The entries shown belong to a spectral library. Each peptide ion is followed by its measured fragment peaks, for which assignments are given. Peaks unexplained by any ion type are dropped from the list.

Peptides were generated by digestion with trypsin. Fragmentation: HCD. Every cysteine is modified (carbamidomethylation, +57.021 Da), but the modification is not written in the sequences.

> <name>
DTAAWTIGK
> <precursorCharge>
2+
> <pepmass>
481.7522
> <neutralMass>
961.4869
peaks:
m_z:129.102; int:71; ann:y1-18
m_z:130.087; int:16; ann:y1-17
m_z:147.114; int:46; ann:y1
m_z:159.093; int:21; ann:W immonium
m_z:189.087; int:100; ann:a2
m_z:199.072; int:83; ann:b2-18
m_z:204.135; int:55; ann:y2
m_z:217.082; int:34; ann:b2
m_z:226.119; int:15; ann:internal TAA-18
m_z:244.130; int:13; ann:internal TAA
m_z:270.109; int:61; ann:b3-18
m_z:317.219; int:36; ann:y3
m_z:418.267; int:41; ann:y4
m_z:430.210; int:10; ann:internal TAAW
m_z:604.346; int:43; ann:y5
m_z:675.382; int:49; ann:y6
m_z:746.423; int:54; ann:y7
//
Confidence: very high, 99%